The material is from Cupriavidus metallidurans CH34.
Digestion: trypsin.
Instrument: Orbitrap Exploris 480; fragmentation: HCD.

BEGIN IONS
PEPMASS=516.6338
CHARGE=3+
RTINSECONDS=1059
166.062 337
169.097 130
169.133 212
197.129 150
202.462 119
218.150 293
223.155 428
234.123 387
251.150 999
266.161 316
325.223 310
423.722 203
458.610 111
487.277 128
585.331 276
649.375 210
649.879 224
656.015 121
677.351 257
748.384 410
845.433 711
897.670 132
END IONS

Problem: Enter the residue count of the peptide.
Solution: Peptide length = 15 residues.

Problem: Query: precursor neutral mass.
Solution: M = (m/z − 1.00728) × 3 = 1546.880 Da.

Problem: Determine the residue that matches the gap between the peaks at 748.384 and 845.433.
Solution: The residue mass of proline (P) is 97.053, which matches the gap of 97.049.

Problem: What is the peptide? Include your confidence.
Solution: LHKPVKPAGATTEAK
Reliability: 0.99
Other candidates: nothing close

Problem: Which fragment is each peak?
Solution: {"b2": 251.150, "y9": 845.433, "a2": 223.155, "y8": 748.384, "int. HK": 266.161, "int. KPV": 325.223, "y2": 218.150, "y12++": 585.331, "y7": 677.351, "y13++ M+1": 649.879, "int. PV-CO": 169.133, "y13++": 649.375, "int. PV": 197.129, "int. PA": 169.097, "y10++": 487.277}

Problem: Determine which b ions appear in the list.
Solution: b2.